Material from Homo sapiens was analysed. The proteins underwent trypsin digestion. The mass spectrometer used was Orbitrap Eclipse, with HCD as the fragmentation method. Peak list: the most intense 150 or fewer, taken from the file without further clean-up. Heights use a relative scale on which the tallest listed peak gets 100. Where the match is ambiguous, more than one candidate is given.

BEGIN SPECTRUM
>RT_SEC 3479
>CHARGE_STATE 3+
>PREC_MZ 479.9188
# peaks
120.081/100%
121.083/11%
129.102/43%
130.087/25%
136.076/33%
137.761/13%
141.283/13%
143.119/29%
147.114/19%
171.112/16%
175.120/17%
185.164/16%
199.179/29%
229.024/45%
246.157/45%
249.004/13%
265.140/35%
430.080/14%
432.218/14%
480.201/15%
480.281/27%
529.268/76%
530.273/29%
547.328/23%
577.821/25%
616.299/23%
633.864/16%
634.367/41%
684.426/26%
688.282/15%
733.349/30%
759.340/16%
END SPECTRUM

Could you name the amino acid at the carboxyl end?
Residue: arginine (R).

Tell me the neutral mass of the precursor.
Multiplying (m/z − 1.00728) by 3 gives a neutral mass of 1436.735 Da.

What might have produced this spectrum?
KFGLTFQSPADAR - near certain

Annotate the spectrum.
imm. F at 120.081; imm. F isotope at 121.083; GL-CO internal at 143.119; GL internal at 171.112; y1 at 175.120; y2 at 246.157; y5 2+ at 265.140; y4 at 432.218; y5 at 529.268; y5 isotope at 530.273; b5 at 547.328; y6 at 616.299

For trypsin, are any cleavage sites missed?
Yes; the enzyme missed 1, after K1.

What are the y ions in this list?
y1, y2, y4, y5 and y6.